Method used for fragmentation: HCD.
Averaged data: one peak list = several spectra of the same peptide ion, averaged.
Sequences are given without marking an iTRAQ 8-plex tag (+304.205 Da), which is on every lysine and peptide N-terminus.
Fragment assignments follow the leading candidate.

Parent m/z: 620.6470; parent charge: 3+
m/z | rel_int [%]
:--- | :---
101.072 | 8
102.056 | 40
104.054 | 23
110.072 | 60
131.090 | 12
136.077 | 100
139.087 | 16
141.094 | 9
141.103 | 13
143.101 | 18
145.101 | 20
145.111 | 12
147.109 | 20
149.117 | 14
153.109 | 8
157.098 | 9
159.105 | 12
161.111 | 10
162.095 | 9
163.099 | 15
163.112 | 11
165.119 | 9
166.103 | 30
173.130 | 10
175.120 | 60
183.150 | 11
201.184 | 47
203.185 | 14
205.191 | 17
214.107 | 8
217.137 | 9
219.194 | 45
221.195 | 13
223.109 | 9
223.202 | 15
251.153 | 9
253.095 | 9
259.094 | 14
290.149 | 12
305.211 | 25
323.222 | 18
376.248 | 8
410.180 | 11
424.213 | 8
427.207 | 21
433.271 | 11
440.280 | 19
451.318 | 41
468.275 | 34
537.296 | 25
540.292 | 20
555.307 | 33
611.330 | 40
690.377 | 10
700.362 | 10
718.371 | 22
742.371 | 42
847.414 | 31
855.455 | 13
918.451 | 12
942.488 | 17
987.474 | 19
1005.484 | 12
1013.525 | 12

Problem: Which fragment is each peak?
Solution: 175.12 is y1 | 290.15 is y2 | 427.21 is y3 | 214.11 is y3++ | 540.29 is y4 | 611.33 is y5 | 742.37 is y6 | 855.46 is y7 | 942.49 is y8 | 1013.53 is y9 | 468.28 is b1 | 555.31 is b2 | 718.37 is b3 | 847.41 is b4 | 918.45 is b5 | 1005.48 is b6 | 410.18 is y3-NH3 | 537.30 is b2-H2O | 700.36 is b3-H2O | 987.47 is b6-H2O | 440.28 is a1 | 690.38 is a3 | 251.15 is internal LH | 253.10 is internal HD | 102.06 is Imm-E | 104.05 is Imm-M | 110.07 is Imm-H | 136.08 is Imm-Y | 305.21 is whole tag

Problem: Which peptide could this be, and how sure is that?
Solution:
1. YSYEASLMALHDR | 0.99

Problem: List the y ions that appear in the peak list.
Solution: y1, y2, y3, y4, y5, y6, y7, y8 and y9.

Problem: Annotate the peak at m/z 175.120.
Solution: That peak, m/z 175.120, is y1: the last residue (R), charge 1+.

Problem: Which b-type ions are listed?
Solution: b1, b2, b3, b4, b5 and b6.

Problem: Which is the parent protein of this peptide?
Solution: Formate acetyltransferase 1 (pflB, P09373), residues 505 to 517 (shared; other genes: 1).